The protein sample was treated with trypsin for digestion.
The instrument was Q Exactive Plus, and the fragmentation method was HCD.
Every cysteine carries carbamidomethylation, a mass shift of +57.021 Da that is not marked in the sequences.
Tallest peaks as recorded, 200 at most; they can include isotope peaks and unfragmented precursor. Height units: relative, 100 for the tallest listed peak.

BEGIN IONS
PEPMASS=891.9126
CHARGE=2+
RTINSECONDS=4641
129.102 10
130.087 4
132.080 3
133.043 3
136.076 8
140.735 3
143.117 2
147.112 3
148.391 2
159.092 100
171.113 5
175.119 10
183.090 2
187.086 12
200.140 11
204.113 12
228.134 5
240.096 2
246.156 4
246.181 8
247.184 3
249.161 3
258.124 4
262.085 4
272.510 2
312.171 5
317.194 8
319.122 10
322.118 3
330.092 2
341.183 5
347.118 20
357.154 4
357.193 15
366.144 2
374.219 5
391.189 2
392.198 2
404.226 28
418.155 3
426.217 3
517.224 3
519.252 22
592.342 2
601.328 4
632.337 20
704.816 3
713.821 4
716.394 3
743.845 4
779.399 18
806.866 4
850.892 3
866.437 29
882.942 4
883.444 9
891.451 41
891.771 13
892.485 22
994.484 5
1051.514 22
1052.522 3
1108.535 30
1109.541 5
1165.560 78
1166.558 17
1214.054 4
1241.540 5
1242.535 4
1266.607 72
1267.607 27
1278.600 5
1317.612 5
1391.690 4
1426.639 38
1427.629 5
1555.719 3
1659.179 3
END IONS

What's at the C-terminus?
Residue: arginine (R).

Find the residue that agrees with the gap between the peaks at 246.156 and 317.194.
A difference of 71.038 is observed; it matches alanine (A), residue mass 71.037.

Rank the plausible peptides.
1. VAWCTGGGQSFIDSAAR (99%)

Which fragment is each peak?
175.119 y1 | 246.156 y2 | 317.194 y3 | 404.226 y4 | 519.252 y5 | 632.337 y6 | 779.399 y7 | 866.437 y8 | 994.484 y9 | 1051.514 y10 | 1108.535 y11 | 1165.560 y12 | 1266.607 y13 | 1426.639 y14 | 713.821 y14^2+ | 806.866 y15^2+ | 171.113 b2 | 357.193 b3 | 517.224 b4 | 704.816 y14-H2O^2+ | 143.117 a2 | 258.124 internal AW | 262.085 internal CT | 319.122 internal WC-CO | 347.118 internal WC | 418.155 internal AWC | 133.043 Imm-C(cam) | 159.092 Imm-W | 1052.522 y10 isotope | 1109.541 y11 isotope | 1166.558 y12 isotope | 1267.607 y13 isotope